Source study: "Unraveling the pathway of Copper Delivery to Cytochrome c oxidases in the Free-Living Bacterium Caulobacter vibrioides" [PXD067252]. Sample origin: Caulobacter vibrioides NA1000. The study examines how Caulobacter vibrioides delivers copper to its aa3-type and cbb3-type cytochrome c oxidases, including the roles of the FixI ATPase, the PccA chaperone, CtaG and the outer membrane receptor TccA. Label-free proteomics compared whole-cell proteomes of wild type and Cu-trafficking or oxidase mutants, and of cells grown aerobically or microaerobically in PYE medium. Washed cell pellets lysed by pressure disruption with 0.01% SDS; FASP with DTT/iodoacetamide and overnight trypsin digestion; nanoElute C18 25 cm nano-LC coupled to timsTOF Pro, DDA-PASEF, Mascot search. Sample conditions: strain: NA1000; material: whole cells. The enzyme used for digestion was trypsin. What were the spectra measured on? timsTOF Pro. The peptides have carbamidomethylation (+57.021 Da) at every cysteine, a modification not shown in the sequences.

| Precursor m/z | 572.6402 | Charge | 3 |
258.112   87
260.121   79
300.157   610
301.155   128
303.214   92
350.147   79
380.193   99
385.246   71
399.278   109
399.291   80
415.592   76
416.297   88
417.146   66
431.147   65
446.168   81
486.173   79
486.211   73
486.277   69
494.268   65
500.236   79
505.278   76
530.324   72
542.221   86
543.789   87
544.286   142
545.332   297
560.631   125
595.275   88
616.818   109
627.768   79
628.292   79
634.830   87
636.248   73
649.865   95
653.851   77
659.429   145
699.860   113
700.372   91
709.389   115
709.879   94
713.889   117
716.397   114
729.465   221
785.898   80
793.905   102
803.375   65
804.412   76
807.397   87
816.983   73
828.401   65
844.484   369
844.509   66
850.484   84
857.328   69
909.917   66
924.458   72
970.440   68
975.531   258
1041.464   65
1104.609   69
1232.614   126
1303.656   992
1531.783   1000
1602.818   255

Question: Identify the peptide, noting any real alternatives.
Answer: {"LADLAEQMDAIEIRK": "99%"}

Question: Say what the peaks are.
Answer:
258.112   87 unknown
260.121   79 unknown
300.157   610 b3
301.155   128 unknown
303.214   92 y2
350.147   79 unknown
380.193   99 unknown
385.246   71 unknown
399.278   109 y3-NH3
399.291   80 unknown
415.592   76 unknown
416.297   88 y3
417.146   66 unknown
431.147   65 unknown
446.168   81 int. QMDA
486.173   79 unknown
486.211   73 unknown
486.277   69 unknown
494.268   65 unknown
500.236   79 unknown
505.278   76 unknown
530.324   72 unknown
542.221   86 unknown
543.789   87 y9-NH3^2
544.286   142 unknown
545.332   297 y4
560.631   125 unknown
595.275   88 unknown
616.818   109 y10^2
627.768   79 unknown
628.292   79 unknown
634.830   87 unknown
636.248   73 unknown
649.865   95 unknown
653.851   77 unknown
659.429   145 unknown
699.860   113 y12-H2O^2
700.372   91 y12-NH3^2
709.389   115 unknown
709.879   94 unknown
713.889   117 unknown
716.397   114 unknown
729.465   221 y6
785.898   80 unknown
793.905   102 unknown
803.375   65 unknown
804.412   76 unknown
807.397   87 unknown
816.983   73 unknown
828.401   65 unknown
844.484   369 y7
844.509   66 unknown
850.484   84 unknown
857.328   69 unknown
909.917   66 unknown
924.458   72 unknown
970.440   68 unknown
975.531   258 y8
1041.464   65 b10-NH3
1104.609   69 unknown
1232.614   126 y10
1303.656   992 y11
1531.783   1000 y13
1602.818   255 y14

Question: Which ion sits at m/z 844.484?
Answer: That peak, m/z 844.484, is y7: the last 7 residues (DAIEIRK), charge 1+.

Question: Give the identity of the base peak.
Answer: m/z 1531.783 is identified as y13, representing the last 13 residues (DLAEQMDAIEIRK), charge 1+.

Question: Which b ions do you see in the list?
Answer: b3.

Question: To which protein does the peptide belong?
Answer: Methionine--tRNA ligase (metG, B8H5U4), residues 438 to 452.